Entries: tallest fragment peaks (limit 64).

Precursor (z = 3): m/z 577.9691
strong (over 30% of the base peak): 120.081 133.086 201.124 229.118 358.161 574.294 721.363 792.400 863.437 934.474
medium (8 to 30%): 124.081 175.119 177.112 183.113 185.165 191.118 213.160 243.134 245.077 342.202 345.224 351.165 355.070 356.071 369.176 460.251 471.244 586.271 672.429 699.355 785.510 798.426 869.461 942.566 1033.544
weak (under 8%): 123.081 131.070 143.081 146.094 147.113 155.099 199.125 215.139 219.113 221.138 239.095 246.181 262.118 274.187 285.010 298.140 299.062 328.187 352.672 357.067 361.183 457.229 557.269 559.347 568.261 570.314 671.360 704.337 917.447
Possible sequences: {"DLLEDLVAAAFNDAVR": 0.99}
Mods: none
Chemical formula: C76H122N20O26
Calculated mass: 1730.8839 Da
Precursor error: +0.9 ppm
Share of listed intensity explained: 75%
Measured neutral mass: 1730.885 Da
Residues whose order the peaks leave open: D1-L2
Peaks accounted for: a2 = 201.124; y6 = 721.363; y9 = 934.474; y5 = 574.294; y7 = 792.400; immonium F = 120.081; b2 = 229.118; y8 = 863.437; internal-LED = 358.161; y3 = 345.224; y4 = 460.251; b6 = 699.355; y1 = 175.119; internal-LV-CO = 185.165; b5 = 586.271; b3 = 342.202; b8 = 869.461; internal-LE = 243.134; b4 = 471.244; internal-LV = 213.160; b7 = 798.426; y10 = 1033.544; internal-AF-CO = 191.118; internal-ED = 245.077; internal-AA = 143.081; y6²⁺ = 361.183; y6-NH3 = 704.337; internal-DLV = 328.187; b5-H2O = 568.261; y2 = 274.187; y5-NH3 = 557.269; internal-EDLV = 457.229; internal-LE-CO = 215.139; internal-AF = 219.113; y9-NH3 = 917.447; y6-NH3²⁺ = 352.672; a6 = 671.360; internal-FN = 262.118

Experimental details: The origin of the sample is Cupriavidus necator H16. The sample: strain: H16 (DSM 428); genome: GCA_000009285.2; material: whole cells; setting: chemostat steady state; medium: minimal medium, ammonium limitation (fructose carbon source); dilution rate: 0.20 per hour. Enzyme: trypsin. Instrument: Q Exactive HF (fragmentation by HCD).